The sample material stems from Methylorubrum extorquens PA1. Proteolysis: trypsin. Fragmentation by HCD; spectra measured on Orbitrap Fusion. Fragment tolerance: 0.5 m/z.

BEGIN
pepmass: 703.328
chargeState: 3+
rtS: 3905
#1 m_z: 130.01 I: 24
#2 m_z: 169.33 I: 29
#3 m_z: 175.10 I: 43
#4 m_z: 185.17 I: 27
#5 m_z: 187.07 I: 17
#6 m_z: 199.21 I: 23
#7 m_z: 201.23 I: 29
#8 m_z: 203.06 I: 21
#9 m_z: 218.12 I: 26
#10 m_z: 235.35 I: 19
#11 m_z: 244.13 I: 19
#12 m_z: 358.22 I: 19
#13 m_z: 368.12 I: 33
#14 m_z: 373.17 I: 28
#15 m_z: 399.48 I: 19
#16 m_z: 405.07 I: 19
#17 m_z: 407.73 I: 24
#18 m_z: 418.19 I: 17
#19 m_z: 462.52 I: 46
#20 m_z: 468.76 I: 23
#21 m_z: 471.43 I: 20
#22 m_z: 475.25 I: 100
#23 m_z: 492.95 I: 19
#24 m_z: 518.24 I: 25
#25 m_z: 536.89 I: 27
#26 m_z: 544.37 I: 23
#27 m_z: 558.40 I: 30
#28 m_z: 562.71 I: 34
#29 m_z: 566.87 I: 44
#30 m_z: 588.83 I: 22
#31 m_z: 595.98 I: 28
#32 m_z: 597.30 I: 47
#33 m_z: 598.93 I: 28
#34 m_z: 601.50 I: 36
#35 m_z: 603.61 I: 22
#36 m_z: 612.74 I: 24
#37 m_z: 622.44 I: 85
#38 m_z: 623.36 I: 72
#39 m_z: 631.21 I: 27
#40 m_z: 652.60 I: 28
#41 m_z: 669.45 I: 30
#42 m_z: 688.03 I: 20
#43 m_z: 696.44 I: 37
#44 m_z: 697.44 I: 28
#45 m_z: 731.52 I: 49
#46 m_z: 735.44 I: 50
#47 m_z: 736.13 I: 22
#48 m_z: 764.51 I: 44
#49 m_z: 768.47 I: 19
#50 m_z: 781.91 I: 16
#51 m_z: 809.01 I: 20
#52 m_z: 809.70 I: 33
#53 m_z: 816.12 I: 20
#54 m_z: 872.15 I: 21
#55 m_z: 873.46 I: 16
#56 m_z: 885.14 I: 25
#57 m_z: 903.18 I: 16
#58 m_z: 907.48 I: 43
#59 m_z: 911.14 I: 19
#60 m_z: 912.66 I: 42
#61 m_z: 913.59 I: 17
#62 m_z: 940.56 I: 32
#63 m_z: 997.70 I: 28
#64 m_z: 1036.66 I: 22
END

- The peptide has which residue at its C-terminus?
  It is arginine (R).

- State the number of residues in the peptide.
  18 residues long.

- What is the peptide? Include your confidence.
  LDGERIEVC(+57.02)EGDLFGENR
How sure: 99%

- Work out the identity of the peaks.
    175.10 y1+
  201.23 a2+
  418.19 y3+
  475.25 y4+
  536.89 b9++
  598.93 y10++
  601.50 b10++
  622.44 y5+
  735.44 y6+
  907.48 y8+
  940.56 y16++
  1036.66 y9+